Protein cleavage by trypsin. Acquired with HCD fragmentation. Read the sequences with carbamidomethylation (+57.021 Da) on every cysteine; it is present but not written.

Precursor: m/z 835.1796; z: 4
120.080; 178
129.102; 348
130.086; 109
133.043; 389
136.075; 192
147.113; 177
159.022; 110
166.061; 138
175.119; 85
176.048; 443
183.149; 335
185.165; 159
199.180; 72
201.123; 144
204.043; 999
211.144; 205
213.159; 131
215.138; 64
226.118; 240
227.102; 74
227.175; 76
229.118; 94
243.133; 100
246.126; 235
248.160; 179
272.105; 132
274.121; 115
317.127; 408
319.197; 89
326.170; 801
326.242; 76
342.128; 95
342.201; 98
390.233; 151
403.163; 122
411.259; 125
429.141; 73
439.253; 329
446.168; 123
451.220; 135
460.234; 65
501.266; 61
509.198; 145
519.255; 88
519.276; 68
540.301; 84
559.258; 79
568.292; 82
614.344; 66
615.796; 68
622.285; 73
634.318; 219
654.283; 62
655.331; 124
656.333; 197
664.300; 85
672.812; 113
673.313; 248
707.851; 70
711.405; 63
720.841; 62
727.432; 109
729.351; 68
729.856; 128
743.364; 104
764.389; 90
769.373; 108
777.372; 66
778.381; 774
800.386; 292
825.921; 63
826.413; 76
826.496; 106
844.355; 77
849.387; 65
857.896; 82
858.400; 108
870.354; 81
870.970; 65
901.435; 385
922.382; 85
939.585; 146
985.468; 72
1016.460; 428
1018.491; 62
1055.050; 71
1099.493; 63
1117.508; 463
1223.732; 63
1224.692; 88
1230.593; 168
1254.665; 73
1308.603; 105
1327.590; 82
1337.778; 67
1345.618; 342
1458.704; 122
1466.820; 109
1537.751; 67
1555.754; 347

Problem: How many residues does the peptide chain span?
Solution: The peptide is 30 residues long.

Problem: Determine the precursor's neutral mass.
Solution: That works out to 3336.689 Da: (m/z − 1.00728) × 4.

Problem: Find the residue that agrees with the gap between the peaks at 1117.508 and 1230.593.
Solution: Measured gap 113.085 versus residue mass 113.084: a match to leucine or isoleucine (L/I).

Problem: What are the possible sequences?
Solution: (+43.01)-CLENGNLKEKDILVLPLDLTDTGSHEAATK [0.99]

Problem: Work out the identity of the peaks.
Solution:
y1-18 129.102
y1-17 130.086
imm C(cam) 133.043
y1 147.113
a1 176.048
int LP-28 183.149
int LV-28 185.165
int IL-28 199.180
int DI-28 201.123
b1 204.043
int LP 211.144
int LV 213.159
int LT 215.138
int IL 227.175
int DI 229.118
int LE 243.133
y2 248.160
b2 317.127
y3 319.197
int PLD 326.170
int ILV 326.242
int DIL 342.201
y4 390.233
int LPLD 439.253
b3 446.168
y9^2 451.220
y5-18 501.266
y15^3 519.255
y5 519.276
int PLDLT 540.301
y11^2 559.258
y12^2 615.796
int PLDLTD 655.331
y6 656.333
b11-17^2 664.300
b11^2 672.812
y13^2 673.313
b12-17^2 720.841
b12^2 729.351
y14^2 729.856
y7 743.364
y15-18^2 769.373
y15^2 778.381
y8 800.386
y16-18^2 825.921
b7 844.355
y9 901.435
y10 1016.460
y20^2 1055.050
y11-18 1099.493
y11 1117.508
y12 1230.593
b11-17 1327.590
y13 1345.618
y14 1458.704
y15-18 1537.751
y15 1555.754

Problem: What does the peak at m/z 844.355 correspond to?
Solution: The m/z 844.355 peak is b7, meaning the first 7 residues (CLENGNL), charge 1+.

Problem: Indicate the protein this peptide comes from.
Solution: Dehydrogenase/reductase SDR family member 7 (DHRS7, Q9Y394), residues 94 to 123.

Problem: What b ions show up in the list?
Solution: b1, b2, b3, b7, b11 and b12.